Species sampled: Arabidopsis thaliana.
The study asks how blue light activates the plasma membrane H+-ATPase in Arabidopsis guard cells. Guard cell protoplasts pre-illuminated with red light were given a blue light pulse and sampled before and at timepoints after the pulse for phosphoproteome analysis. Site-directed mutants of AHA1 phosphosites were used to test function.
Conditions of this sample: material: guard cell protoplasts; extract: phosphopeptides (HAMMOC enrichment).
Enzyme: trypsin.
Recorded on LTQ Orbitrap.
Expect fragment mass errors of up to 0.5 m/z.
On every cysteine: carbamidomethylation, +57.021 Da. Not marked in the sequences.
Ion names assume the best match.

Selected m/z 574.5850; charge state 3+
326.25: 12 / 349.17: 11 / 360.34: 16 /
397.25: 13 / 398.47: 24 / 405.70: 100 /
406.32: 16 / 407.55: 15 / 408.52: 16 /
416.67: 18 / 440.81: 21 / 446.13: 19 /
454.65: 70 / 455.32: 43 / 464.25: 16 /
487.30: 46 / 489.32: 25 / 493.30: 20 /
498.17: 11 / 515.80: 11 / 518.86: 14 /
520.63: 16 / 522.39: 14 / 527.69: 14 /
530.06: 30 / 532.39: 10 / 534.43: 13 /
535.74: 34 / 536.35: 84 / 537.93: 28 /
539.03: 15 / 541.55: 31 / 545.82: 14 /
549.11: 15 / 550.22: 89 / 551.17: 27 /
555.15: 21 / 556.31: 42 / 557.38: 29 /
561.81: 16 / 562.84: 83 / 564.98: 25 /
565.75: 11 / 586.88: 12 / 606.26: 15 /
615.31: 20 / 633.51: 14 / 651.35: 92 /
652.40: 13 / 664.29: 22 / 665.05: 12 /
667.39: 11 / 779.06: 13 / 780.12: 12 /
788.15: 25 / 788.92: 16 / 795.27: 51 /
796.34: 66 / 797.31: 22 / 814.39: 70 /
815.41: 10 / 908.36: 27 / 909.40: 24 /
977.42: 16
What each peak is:
- b6-H3PO4(2+), 349.17
- b7-H3PO4(2+), 405.70
- b7(2+), 454.65
- y8(2+), 464.25
- b8-H3PO4(2+), 487.30
- y4, 493.30
- b8(2+) or y13(3+), 536.35
- b9-H3PO4(2+), 537.93
- p-H3PO4(3+), 541.55
- y5, 550.22
- y5+i, 551.17
- b9(2+), 586.88
- b10(2+), 615.31
- y6, 651.35
- y6+i, 652.40
- b5, 664.29
- b6, 795.27
- y7, 814.39
- y7+i, 815.41
- b7, 908.36
Candidate peptides:
1. DRS[Phospho]PQMLYTGSMQK (99%)
Mods: phosphorylation on S3
Matched intensity: 48%
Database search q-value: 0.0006
Observed mass: 1720.733 Da
Residues the ladder does not order: D1-Q5, S11-K14